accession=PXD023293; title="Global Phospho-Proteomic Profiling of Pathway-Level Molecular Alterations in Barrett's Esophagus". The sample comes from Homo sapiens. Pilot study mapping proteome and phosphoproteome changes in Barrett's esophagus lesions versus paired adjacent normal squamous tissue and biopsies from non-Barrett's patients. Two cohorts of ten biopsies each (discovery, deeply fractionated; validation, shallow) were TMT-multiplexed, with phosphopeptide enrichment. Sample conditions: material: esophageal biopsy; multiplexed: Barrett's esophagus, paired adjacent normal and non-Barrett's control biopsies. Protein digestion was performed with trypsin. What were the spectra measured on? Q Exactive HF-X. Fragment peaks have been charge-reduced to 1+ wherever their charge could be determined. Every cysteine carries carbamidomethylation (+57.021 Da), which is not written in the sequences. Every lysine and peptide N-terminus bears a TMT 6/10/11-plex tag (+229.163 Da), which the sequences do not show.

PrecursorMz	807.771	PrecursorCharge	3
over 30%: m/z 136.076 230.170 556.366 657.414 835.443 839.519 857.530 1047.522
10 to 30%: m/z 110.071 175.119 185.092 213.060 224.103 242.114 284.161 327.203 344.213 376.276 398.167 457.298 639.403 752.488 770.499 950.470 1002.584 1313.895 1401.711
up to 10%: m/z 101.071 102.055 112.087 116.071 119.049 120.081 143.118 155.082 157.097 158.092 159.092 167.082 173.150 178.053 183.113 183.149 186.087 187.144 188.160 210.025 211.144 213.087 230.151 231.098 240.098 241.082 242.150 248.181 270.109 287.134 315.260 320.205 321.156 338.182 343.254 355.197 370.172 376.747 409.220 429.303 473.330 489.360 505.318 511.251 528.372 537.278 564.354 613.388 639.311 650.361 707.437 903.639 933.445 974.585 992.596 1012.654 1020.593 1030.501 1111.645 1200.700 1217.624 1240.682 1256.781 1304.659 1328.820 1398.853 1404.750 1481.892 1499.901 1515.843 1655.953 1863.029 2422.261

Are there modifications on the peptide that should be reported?
None.

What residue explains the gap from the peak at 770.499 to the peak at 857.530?
A gap of 87.031 fits serine (S), residue mass 87.032.

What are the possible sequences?
NLVTISYPSGIPDGQLQAYR
Certainty: very strong, 99%

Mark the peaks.
175.12 -> y1, 338.18 -> y2, 409.22 -> y3, 537.28 -> y4, 650.36 -> y5, 835.44 -> y7, 950.47 -> y8, 1047.52 -> y9, 1217.62 -> y11, 1304.66 -> y12, 1401.71 -> y13, 344.21 -> b1, 457.30 -> b2, 556.37 -> b3, 657.41 -> b4, 770.50 -> b5, 857.53 -> b6, 1020.59 -> b7, 158.09 -> y1-NH3, 321.16 -> y2-NH3, 933.45 -> y8-NH3, 1030.50 -> y9-NH3, 639.40 -> b4-H2O, 752.49 -> b5-H2O, 839.52 -> b6-H2O, 1002.58 -> b7-H2O, 429.30 -> a2, 528.37 -> a3, 992.60 -> a7, 157.10 -> internal PS-CO, 167.08 -> internal PS-H2O, 183.15 -> internal IP-CO, 185.09 -> internal PS, 186.09 -> internal GQ, 211.14 -> internal IP, 213.09 -> internal PD, 224.10 -> internal PSG-H2O, 242.11 -> internal PSG, 242.15 -> internal QL, 270.11 -> internal PDG, 355.20 -> internal PSGI, 398.17 -> internal PDGQ, 511.25 -> internal PDGQL, 639.31 -> internal PDGQLQ, 101.07 -> Q immonium, 112.09 -> R-NH3 immonium, 136.08 -> Y immonium, 230.17 -> cleaved tag

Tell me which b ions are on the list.
b1, b2, b3, b4, b5, b6 and b7.

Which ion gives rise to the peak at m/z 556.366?
The ion observed at m/z 556.366 is b3. It represents the first 3 residues (NLV), charge 1+.

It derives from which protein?
Ufm1-specific protease 2 (UFSP2, Q9NUQ7), residues 208 to 227.

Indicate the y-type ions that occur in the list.
y1, y2, y3, y4, y5, y7, y8, y9, y11, y12 and y13.